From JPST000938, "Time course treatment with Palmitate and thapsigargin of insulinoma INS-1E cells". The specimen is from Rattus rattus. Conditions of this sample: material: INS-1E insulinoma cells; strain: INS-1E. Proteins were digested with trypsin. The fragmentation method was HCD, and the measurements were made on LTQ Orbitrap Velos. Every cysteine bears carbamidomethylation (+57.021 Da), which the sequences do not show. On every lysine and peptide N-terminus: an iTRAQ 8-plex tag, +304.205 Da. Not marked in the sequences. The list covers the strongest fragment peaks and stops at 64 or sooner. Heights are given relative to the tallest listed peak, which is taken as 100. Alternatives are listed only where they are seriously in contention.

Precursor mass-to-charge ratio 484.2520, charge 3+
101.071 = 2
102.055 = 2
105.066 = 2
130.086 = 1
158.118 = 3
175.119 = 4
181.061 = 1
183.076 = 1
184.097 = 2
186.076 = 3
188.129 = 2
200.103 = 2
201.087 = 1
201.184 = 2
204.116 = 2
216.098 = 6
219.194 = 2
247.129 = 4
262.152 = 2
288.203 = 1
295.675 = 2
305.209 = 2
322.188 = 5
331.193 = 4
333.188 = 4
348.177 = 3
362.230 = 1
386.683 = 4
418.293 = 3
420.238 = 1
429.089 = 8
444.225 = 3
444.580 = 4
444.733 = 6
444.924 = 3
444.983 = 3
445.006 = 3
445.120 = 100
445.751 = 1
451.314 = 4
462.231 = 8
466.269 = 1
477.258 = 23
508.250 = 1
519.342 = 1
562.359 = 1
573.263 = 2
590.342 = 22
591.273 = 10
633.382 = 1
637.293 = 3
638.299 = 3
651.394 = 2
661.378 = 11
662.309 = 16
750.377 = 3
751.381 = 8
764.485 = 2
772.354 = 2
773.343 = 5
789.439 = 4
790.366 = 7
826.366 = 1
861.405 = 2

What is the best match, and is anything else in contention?
GDLAQAEEASR
Assignment confidence: 0.99
Other candidates: n/a

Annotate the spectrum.
175.119: y1+, 262.152: y2+, 333.188: y3+, 462.231: y4+, 591.273: y5+, 662.309: y6+, 790.366: y7+, 861.405: y8+, 362.230: b1+, 477.258: b2+, 590.342: b3+, 661.378: b4+, 789.439: b5+, 444.225: y4-H2O+, 573.263: y5-H2O+, 772.354: y7-H2O+, 773.343: y7-NH3+, 386.683: y7-H2O++, 633.382: a4+, 101.071: Imm-Q, 102.055: Imm-E, 305.209: whole tag

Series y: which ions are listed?
y1, y2, y3, y4, y5, y6, y7 and y8.